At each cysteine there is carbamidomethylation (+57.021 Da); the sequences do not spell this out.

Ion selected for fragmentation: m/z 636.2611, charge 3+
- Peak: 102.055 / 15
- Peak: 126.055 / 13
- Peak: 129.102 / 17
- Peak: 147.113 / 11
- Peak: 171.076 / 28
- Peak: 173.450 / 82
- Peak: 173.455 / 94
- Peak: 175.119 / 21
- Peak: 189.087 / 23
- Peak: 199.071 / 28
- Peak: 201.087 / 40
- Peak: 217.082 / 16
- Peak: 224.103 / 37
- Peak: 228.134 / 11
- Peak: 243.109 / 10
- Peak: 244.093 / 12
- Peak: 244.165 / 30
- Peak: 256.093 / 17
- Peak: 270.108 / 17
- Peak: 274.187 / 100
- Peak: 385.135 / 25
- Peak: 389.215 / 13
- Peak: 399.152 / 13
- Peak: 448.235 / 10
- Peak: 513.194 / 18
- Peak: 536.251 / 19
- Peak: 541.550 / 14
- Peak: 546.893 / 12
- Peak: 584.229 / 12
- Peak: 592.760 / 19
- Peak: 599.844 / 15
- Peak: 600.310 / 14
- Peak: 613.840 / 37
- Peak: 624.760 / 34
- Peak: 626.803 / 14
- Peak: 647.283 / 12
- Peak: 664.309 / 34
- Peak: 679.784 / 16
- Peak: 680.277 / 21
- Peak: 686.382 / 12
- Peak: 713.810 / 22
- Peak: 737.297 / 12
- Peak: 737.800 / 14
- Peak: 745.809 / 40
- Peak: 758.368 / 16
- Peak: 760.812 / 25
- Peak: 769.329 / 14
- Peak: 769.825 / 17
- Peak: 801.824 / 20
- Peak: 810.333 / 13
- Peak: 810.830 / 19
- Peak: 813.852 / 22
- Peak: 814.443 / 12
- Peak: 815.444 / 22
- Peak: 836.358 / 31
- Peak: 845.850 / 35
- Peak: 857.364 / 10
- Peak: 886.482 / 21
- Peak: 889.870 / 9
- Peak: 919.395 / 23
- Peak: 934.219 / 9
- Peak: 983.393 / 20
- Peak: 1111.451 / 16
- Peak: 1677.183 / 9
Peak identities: a1 at 102.055, y1 at 175.119, a2 at 189.087, b2-H2O at 199.071, AE internal at 201.087, b2 at 217.082, NQ internal at 243.109, EN internal at 244.093, b3-H2O at 270.108, y2 at 274.187, y3 at 389.215, b4-H2O at 399.152, b5-H2O at 513.194, y4 at 536.251, y10-CH4SO²⁺ at 592.760, y5-CH4SO at 600.310, y10²⁺ at 624.760, y5-NH3 at 647.283, y5 at 664.309, y11-H2O²⁺ at 679.784, y11-NH3²⁺ at 680.277, y12-CH4SO²⁺ at 713.810, y12-NH3²⁺ at 737.297, y12-NH3²⁺+i at 737.800, y12²⁺ at 745.809, y13-NH3²⁺ at 801.824, y13²⁺ at 810.333, y13²⁺+i at 810.830, y14-CH4SO²⁺ at 813.852, y7 at 836.358, y14²⁺ at 845.850, y8-CH4SO at 919.395, y8 at 983.393, y9 at 1111.451
Likeliest peptide: ESAENQHQM[+15.9949]GDQM[+15.9949]DVR
How sure: 0.99
Also possible: n/a
Share of listed intensity explained: 54% | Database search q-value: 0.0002 | Protein's organism: Sulfurospirillum multivorans | Precursor neutral mass: 1905.761 Da | Residues the ladder does not order: E1-S2, N5-Q6, G10-D11

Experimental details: Species listed for the study: Sulfurospirillum multivorans and Sulfurospirillum cavolei NBRC 109482. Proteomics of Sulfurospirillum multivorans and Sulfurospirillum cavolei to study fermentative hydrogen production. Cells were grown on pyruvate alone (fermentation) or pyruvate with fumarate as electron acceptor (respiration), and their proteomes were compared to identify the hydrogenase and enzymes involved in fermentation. Conditions of this sample: material: cells; extract: crude extract, short SDS gel cleanup. Protease for the digest: trypsin. The measurements used Orbitrap Fusion as the mass spectrometer and HCD for fragmentation.